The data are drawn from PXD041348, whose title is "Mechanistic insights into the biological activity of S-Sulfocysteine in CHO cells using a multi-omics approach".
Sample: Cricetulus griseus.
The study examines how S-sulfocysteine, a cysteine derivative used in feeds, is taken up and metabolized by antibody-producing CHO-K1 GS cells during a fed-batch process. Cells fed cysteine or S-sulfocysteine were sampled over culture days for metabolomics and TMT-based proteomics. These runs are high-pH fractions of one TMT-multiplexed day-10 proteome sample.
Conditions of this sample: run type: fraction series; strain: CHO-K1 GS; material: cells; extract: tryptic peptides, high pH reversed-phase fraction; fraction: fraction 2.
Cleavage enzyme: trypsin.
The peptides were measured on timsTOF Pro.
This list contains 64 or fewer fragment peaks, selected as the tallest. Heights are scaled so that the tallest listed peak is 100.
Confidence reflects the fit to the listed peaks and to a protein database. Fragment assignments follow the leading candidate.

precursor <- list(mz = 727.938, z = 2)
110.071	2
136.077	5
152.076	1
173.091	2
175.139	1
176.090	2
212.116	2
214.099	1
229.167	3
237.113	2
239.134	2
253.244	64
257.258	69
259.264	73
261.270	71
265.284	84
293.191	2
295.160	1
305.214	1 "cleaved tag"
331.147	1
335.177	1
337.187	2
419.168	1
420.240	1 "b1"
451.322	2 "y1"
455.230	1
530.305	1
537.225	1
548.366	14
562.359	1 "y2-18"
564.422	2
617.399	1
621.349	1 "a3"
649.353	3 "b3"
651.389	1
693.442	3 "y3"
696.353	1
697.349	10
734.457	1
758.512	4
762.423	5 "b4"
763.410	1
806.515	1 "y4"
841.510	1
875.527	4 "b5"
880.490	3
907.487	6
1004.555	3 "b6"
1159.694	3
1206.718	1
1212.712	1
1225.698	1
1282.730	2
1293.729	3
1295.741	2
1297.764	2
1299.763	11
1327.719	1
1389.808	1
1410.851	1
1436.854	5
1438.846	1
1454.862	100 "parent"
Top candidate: [+304.2071]-DQTILEK[+304.2071]
Assignment confidence: moderate
Other candidates: [+304.2071]-DQTLIEK[+304.2071] [very low]